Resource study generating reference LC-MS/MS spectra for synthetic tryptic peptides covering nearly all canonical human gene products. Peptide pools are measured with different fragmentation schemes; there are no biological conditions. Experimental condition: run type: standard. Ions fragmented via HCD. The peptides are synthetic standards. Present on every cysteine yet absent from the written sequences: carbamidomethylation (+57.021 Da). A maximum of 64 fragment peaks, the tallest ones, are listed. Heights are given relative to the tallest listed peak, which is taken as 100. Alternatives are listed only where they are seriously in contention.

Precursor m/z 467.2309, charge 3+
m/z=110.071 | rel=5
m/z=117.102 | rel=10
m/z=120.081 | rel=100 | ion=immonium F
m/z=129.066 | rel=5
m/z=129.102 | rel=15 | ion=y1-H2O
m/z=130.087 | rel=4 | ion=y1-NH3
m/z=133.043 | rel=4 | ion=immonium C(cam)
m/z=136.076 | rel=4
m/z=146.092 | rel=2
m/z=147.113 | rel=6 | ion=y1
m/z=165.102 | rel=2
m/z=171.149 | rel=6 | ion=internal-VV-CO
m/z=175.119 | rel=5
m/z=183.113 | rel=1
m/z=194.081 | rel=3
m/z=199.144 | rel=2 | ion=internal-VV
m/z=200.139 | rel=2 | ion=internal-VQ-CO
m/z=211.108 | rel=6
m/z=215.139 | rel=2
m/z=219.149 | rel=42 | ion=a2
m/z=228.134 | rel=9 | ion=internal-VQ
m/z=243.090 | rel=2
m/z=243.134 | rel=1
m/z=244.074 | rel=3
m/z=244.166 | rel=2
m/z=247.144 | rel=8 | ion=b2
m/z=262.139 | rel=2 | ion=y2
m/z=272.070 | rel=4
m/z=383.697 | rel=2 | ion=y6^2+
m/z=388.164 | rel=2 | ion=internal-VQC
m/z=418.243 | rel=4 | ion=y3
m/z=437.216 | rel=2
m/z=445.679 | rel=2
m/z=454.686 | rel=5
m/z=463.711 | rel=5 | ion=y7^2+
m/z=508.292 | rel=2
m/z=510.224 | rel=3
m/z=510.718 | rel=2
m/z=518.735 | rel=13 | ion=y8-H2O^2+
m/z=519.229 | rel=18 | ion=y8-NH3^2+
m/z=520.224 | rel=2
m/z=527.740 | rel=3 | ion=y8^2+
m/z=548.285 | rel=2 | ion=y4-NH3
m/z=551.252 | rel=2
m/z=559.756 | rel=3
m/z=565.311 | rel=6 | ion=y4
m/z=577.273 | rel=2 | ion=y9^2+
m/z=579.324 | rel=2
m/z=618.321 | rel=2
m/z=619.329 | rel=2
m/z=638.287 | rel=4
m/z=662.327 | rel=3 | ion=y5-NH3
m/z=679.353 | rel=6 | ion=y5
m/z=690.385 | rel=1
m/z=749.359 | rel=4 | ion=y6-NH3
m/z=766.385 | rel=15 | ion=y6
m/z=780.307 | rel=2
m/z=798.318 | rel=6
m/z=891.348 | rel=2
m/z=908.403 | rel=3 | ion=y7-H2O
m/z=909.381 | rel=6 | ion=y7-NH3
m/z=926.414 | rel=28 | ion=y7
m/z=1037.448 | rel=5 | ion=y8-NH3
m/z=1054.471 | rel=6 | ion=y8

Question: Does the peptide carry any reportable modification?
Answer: No, none to report.

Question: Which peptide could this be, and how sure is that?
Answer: FVVQCSNFRDK - 99%